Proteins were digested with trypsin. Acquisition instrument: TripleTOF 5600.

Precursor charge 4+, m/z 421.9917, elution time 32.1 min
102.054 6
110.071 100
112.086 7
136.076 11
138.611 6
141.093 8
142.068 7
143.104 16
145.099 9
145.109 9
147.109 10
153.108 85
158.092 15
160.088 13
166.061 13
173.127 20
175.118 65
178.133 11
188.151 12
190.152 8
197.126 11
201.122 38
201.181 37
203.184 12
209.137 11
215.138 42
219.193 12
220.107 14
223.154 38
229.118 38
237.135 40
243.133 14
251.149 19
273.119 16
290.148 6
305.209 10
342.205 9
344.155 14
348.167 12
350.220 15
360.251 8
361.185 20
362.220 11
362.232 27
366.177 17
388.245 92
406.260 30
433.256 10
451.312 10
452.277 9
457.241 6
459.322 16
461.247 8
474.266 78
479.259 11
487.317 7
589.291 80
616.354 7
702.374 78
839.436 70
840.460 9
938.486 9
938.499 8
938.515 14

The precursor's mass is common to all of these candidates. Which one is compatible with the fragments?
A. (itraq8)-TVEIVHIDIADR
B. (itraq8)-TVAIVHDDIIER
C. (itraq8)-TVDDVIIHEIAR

(itraq8)-TVEIVHIDIADR, labeled A.

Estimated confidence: near certain
Labelled peaks: 110.071 -> immonium H; 589.291 -> y5; 474.266 -> y4; 702.374 -> y6; 839.436 -> y7; 175.118 -> y1; 215.138 -> internal EI-CO; 237.135 -> internal VH; 201.122 -> internal VE-CO; 229.118 -> internal VE; 223.154 -> internal HI-CO; 406.260 -> b1; 361.185 -> y3; 251.149 -> internal HI; 366.177 -> internal HID; 273.119 -> y2-NH3; 158.092 -> y1-NH3; 350.220 -> internal IVH; 344.155 -> y3-NH3; 243.133 -> internal EI; 209.137 -> internal VH-CO; 479.259 -> internal EIVH; 342.205 -> internal VEI; 461.247 -> y8-NH3 2+; 938.499 -> y8; 487.317 -> b2-H2O; 616.354 -> b3-H2O; 112.086 -> immonium R-NH3; 290.148 -> y2; 457.241 -> y4-NH3; 102.054 -> immonium E